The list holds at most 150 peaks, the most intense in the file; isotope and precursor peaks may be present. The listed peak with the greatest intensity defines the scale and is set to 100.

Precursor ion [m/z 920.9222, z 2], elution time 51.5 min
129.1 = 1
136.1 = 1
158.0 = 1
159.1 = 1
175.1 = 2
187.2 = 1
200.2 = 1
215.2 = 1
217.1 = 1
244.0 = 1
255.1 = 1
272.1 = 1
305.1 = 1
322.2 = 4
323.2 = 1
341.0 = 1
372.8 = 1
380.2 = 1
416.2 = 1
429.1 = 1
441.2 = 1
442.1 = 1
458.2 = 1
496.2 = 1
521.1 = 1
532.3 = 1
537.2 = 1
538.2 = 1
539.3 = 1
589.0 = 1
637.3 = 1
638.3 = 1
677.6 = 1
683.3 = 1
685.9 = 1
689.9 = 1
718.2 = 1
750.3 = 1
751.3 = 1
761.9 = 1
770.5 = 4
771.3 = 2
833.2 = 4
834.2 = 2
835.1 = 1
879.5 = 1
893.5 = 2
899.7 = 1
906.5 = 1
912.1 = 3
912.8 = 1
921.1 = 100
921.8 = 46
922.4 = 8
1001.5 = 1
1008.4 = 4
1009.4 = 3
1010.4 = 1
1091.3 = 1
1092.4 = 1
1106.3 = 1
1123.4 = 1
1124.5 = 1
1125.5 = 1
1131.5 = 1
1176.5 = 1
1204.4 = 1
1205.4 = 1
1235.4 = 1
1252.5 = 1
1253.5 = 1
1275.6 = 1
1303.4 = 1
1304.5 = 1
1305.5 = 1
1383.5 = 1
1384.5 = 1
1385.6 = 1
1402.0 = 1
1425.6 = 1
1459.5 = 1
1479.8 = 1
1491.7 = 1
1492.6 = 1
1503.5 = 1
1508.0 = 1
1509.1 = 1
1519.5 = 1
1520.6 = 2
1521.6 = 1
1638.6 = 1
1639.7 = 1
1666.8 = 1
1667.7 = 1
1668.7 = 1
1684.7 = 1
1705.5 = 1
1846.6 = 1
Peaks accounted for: 158.0 is y1-NH3; 159.1 is a2; 175.1 is y1; 187.2 is b2; 305.1 is y2-NH3; 322.2 is y2; 441.2 is b4-NH3; 458.2 is b4; 521.1 is y4-NH3; 538.2 is y4; 589.0 is b5; 637.3 is y5; 638.3 is y5 13C; 683.3 is y11-H2O++; 718.2 is b6; 750.3 is y6; 751.3 is y6 13C; 770.5 is y12++; 833.2 is b7; 834.2 is b7 13C; 879.5 is y7; 912.1 is parent-H2O++; 912.8 is parent-NH3++; 1008.4 is y8; 1009.4 is y8 13C; 1091.3 is b9; 1092.4 is b9 13C; 1106.3 is y9-NH3; 1123.4 is y9; 1124.5 is y9 13C; 1176.5 is a10; 1204.4 is b10; 1205.4 is b10 13C; 1235.4 is y10-NH3; 1252.5 is y10; 1303.4 is b11; 1304.5 is b11 13C; 1383.5 is y11; 1519.5 is b13; 1638.6 is a14; 1666.8 is b14; 1667.7 is b14 13C
ID: SVDRMEDEELVSEFR
Confidence: 99%
PTMs: none; Chemical formula: C76H121N21O30S; Calculated monoisotopic mass: 1839.8309 Da; Mass error: -0.6 ppm; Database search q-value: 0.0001; Protein match: acetyl-CoA carboxylase (LOC108715603, A0A1L8HZX3); Protein positions: 1397-1411; Taxon: Xenopus laevis; Order taken from the database: S1-V2, S12-E13

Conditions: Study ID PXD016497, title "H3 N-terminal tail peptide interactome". The material is from Xenopus laevis. Streptavidin beads carrying biotinylated H3.3 tail peptides incubated with interphase or mitotic egg extracts, washed, on-bead trypsin/LysC digestion, C18 StageTip desalting; RSLCnano nanoLC coupled to an Orbitrap Fusion Tribrid; Sequest HF search (Proteome Discoverer). Sample details: material: egg extract; extract: biotinylated H3.3 N-terminal tail peptide pull-down, streptavidin beads. The digest was prepared with trypsin. The data were collected using HCD fragmentation. Fragments were measured at unit resolution, so match them within 0.5 m/z.